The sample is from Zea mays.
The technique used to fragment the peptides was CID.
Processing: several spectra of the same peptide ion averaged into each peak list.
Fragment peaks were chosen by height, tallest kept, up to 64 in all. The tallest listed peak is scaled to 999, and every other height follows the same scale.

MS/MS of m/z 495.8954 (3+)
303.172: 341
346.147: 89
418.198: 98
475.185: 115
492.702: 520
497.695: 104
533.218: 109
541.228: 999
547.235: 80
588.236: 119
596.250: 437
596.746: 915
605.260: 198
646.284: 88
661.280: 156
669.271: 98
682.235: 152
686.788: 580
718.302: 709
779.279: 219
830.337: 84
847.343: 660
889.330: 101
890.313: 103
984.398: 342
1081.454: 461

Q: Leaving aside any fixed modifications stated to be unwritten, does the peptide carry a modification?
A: No reportable modification.

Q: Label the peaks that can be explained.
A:
  303.172 y2
  418.198 y3
  492.702 y8^2+
  541.228 y9^2+
  547.235 y4
  596.250 y10-H2O^2+
  596.746 y10-NH3^2+
  605.260 y10^2+
  661.280 y5
  686.788 y11^2+
  718.302 y6
  847.343 y7
  984.398 y8
  1081.454 y9

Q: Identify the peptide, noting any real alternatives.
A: LYQPHEGNEDQR
Assignment confidence: 0.99

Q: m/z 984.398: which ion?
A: The ion y8 gives the peak at m/z 984.398; it corresponds to the last 8 residues (HEGNEDQR), charge 1+.

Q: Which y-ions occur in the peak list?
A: y2, y3, y4, y5, y6, y7, y8, y9, y10 and y11.

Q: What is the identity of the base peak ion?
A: The identity of the m/z 541.228 peak is y9^2+: the last 9 residues (PHEGNEDQR), charge 2+.